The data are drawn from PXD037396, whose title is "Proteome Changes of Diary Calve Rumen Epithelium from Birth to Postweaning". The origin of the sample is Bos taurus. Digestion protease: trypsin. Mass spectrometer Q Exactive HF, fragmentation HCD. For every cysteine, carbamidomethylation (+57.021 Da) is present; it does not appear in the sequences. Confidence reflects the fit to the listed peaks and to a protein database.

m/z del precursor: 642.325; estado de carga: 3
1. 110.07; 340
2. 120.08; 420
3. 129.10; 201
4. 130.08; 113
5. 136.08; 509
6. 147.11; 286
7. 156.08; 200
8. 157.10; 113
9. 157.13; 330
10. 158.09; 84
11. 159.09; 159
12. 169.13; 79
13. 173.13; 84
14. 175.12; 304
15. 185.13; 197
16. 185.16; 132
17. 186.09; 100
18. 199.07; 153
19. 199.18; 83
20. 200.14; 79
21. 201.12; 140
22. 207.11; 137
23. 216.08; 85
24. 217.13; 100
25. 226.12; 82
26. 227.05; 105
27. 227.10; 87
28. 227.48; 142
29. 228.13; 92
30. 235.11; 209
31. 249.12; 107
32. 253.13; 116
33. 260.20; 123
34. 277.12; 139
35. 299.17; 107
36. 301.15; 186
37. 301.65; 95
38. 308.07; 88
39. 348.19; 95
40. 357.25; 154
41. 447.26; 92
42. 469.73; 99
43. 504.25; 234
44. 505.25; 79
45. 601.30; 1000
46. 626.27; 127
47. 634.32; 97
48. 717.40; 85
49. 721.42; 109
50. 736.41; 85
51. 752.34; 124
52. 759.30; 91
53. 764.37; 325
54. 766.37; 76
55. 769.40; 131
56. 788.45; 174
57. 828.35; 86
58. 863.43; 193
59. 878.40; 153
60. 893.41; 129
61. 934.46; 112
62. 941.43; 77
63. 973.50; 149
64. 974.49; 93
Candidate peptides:
1) YALVVCGDIAVYPSGNAR (99%)
Modified residues: only the fixed ones
Molecular formula: C85H133N23O26S
Theoretical neutral mass: 1923.9513 Da
Intensity explained: 35%
Backbone bonds with an ion: 10 of 17
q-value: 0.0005
Protein: Hydroxymethylglutaryl-CoA synthase, mitochondrial (HMGCS2, Q2KIE6)
Residues: 189-206
Protein's organism: Bos taurus
What each peak is: {"imm(Y)": 136.08, "y1-NH3": 158.09, "y1": 175.12, "a2": 207.11, "b2": 235.11, "y6²⁺": 301.15, "b3": 348.19, "b4": 447.26, "y5": 504.25, "y6": 601.30, "y7": 764.37, "y8": 863.43, "b8": 878.40, "y9": 934.46}